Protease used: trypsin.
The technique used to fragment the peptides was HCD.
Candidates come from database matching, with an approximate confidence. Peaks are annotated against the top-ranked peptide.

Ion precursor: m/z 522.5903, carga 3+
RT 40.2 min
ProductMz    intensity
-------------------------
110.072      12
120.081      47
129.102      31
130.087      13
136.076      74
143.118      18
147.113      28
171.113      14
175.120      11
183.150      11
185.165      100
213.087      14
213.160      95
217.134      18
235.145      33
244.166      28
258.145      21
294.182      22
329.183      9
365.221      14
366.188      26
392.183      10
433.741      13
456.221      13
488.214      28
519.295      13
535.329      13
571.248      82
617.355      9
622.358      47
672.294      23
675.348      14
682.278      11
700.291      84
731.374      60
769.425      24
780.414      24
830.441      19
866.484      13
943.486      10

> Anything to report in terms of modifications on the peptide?
Nope.

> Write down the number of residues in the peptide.
Its length is 14 residues.

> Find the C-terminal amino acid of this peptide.
Residue: lysine (K).

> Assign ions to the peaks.
y1+ +K 147.113 | y2+ +F 294.182 | y3+ +A 365.221 | y5+ +GL 535.329 | y6+ +S 622.358 | y7+ +F 769.425 | y8+ +P 866.484 | y8++ 433.741 | b4+ 456.221 | b5+ +D 571.248 | b6+ +E 700.291 | y1-H2O+ 129.102 | y1-NH3+ 130.087 | b6-H2O+ 682.278 | a6+ 672.294 | int SGL 258.145 | int SGLA 329.183 | imm. F 120.081

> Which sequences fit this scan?
RPSDDEPFSGLAFK 0.99

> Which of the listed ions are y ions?
y1, y2, y3, y5, y6, y7 and y8.

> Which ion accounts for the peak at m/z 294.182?
The ion y2+ accounts for m/z 294.182: the last 2 residues (FK), charge 1+.

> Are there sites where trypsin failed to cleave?
Missed sites: 0.